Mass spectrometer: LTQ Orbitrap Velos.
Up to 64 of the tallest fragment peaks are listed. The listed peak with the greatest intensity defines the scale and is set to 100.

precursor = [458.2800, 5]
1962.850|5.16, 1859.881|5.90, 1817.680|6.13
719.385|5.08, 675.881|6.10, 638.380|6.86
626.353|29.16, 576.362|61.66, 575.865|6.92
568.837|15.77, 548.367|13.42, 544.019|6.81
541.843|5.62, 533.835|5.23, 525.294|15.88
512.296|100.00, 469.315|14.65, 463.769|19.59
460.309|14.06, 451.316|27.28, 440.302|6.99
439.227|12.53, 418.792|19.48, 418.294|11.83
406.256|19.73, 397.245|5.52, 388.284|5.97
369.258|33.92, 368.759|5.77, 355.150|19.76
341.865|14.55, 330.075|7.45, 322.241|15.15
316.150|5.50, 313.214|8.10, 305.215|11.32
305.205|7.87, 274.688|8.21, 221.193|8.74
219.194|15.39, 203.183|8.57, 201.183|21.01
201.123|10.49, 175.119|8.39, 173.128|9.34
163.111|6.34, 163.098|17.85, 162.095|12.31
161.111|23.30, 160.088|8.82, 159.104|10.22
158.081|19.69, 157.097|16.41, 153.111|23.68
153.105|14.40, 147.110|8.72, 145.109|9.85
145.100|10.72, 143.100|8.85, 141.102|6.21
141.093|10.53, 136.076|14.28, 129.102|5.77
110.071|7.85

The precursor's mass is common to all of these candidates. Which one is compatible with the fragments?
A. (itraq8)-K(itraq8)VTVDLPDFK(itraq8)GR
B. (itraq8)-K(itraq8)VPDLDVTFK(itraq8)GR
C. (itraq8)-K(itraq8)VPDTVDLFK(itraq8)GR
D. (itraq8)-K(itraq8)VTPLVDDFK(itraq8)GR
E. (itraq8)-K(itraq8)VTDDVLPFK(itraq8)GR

Answer: A

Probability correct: 99%
Peak identities: 175.119 (y1), 305.215 (intact tag), 316.150 (int TVD), 341.865 (y6^3+), 369.258 (b1^2+), 406.256 (y4^2+), 418.792 (b2^2+), 460.309 (b3-18^2+), 463.769 (y5^2+), 469.315 (b3^2+), 512.296 (y6^2+), 568.837 (y7^2+), 576.362 (b5^2+), 626.353 (y8^2+), 675.881 (y9^2+)